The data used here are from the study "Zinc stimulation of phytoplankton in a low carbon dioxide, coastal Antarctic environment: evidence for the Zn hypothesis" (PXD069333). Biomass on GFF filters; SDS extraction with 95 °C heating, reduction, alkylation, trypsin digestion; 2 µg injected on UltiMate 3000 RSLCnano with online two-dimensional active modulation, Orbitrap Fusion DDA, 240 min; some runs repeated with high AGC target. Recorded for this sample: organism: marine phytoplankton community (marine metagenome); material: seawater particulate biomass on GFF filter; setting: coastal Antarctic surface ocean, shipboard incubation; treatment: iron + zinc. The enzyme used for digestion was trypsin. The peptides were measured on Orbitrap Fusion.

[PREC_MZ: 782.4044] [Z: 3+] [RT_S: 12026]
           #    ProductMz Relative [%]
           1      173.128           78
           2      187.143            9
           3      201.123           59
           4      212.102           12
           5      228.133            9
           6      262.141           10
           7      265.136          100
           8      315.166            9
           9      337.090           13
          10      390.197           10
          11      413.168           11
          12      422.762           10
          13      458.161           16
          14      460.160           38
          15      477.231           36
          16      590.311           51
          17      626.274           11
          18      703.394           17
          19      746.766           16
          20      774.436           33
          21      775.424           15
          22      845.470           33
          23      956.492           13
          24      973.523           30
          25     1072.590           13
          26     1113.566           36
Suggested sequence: SINPDEAVAFGATVQAAILSGADK, probability 0.90
PTMs: none | Error: +0.1 ppm | Backbone bonds with an ion: 11 of 23
Fragment assignments: 173.128 -> a2 | 201.123 -> b2 | 212.102 -> int(NP) | 228.133 -> int(IN) | 262.141 -> y2 | 315.166 -> b3 | 390.197 -> y4 | 413.168 -> int(PDEA) | 477.231 -> y5 | 590.311 -> y6 | 703.394 -> y7 | 774.436 -> y8 | 845.470 -> y9 | 956.492 -> y10-NH3 | 973.523 -> y10 | 1072.590 -> y11